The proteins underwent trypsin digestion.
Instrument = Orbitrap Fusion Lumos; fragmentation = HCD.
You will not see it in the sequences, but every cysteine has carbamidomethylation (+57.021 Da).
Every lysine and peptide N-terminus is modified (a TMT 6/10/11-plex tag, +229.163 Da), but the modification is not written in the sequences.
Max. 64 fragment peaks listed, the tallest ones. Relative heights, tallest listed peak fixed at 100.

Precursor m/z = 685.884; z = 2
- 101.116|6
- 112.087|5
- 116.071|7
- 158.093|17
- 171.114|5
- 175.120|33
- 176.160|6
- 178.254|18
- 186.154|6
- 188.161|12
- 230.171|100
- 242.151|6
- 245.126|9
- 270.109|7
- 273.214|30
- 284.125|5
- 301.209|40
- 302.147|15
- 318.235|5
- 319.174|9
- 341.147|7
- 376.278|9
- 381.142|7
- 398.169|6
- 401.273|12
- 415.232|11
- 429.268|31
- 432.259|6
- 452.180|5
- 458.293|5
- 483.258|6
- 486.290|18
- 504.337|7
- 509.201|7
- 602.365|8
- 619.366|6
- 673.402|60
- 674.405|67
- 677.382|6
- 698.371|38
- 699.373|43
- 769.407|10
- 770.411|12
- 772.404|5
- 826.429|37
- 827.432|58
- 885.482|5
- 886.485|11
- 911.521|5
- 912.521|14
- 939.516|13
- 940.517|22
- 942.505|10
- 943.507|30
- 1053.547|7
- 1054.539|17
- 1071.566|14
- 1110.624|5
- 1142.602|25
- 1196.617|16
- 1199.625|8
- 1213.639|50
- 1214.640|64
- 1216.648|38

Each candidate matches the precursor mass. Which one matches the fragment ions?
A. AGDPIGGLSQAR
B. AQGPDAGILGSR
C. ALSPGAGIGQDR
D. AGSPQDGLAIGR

B (AQGPDAGILGSR). Compare the matched b and y ions: 2 for A, 14 for B, 2 for C and 3 for D.

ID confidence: 99%
Peak labels: intact tag (230.171), y7 (673.402), b1 (301.209), b5 (698.371), b7 (826.429), y1 (175.120), b2 (429.268), a1 (273.214), b3 (486.290), y1-NH3 (158.093), y3-NH3 (302.147), b8 (939.516), a2 (401.273), y4-NH3 (415.232), y10 (942.505), b6 (769.407), y3 (319.174), y2-NH3 (245.126), y6 (602.365), internal GPDA (341.147), y11-NH3 (1053.547), internal GPD (270.109), internal AGI (242.151), y4 (432.259), internal QGPD (398.169), imm. R-NH3 (112.087), y9 (885.482), internal PDA (284.125), a3 (458.293), a8 (911.521)